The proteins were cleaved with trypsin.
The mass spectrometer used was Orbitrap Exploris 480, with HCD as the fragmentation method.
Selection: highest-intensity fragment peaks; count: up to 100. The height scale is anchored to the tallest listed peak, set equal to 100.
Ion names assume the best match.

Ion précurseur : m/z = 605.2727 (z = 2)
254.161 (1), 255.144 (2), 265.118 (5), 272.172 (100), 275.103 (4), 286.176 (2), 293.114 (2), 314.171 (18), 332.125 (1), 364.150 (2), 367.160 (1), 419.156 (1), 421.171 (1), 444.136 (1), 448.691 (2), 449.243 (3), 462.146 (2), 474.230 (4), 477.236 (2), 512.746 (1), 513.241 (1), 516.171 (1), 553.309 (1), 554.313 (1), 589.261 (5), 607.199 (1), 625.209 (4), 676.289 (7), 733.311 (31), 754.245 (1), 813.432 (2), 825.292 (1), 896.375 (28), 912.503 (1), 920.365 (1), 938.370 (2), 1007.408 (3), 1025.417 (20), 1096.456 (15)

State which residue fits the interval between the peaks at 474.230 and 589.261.
Observed difference: 115.031. Matching residue: aspartate (D). Residue mass: 115.027.

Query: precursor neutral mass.
Computed: 1208.531 Da. Method: (m/z − 1.00728) × 2.

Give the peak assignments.
272.172	y2 +PR
474.230	y4 +SD
589.261	y5 +D
676.289	y6 +S
733.311	y7 +G
367.160	y7^2+
896.375	y8 +Y
448.691	y8^2+
1025.417	y9 +E
1096.456	y10 +A
314.171	b3 +IAE
477.236	b4 +Y
938.370	b9
254.161	y2-H2O
255.144	y2-NH3
1007.408	y9-H2O
920.365	b9-H2O
286.176	a3
449.243	a4
265.118	EY-CO internal
275.103	EY-H2O internal
293.114	EY internal
364.150	AEY internal
421.171	AEYG internal

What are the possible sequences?
IAEYGSDSDPR
Match confidence: confident

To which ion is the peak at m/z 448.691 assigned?
Ion y8^2+ is the peak at m/z 448.691: the last 8 residues (YGSDSDPR), charge 2+.

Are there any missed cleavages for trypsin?
The peptide contains none.

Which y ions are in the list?
y2, y4, y5, y6, y7, y8, y9 and y10.

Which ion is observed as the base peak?
The peak at m/z 272.172 is the ion y2, which here means the last 2 residues (PR), charge 1+.